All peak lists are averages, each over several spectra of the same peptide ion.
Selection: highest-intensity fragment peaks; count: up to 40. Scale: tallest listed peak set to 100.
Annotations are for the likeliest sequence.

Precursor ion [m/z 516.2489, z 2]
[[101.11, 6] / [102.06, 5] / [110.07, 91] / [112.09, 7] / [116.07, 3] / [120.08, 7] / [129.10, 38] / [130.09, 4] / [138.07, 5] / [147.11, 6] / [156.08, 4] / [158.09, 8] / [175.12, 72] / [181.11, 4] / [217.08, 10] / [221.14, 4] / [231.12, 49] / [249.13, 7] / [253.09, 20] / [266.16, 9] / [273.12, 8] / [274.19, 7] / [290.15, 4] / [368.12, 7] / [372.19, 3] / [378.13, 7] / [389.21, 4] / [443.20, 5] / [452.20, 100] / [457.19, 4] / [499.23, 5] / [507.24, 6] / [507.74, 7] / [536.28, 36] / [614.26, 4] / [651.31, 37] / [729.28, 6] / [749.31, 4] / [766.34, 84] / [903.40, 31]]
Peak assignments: {"y1": 175.12, "y2": 290.15, "y3": 389.21, "y4": 536.28, "y5": 651.31, "y6": 766.34, "y7": 903.40, "y7²⁺": 452.20, "b2": 266.16, "y1-NH3": 158.09, "y2-NH3": 273.12, "y3-NH3": 372.19, "y6-NH3": 749.31, "y7-H2O²⁺": 443.20, "b2-NH3": 249.13, "a1": 101.11, "p-H2O²⁺": 507.24, "p-NH3²⁺": 507.74, "internal HD": 253.09, "internal HDD": 368.12, "internal DDF": 378.13, "imm H": 110.07, "imm R-NH3": 112.09, "imm F": 120.08}
Proposed sequence: KHDDFVDR (firm)
Chemical formula: C44H66N14O15 | Monoisotopic mass: 1030.4832 Da | Explained intensity: 78% | Backbone bonds with an ion: 7 of 7 | Protein: Serine/threonine kinase YeaG (yeaG, P0ACY3) | Location: 612-619

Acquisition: Sampled organism(s): Escherichia coli. Fragmentation was carried out by HCD.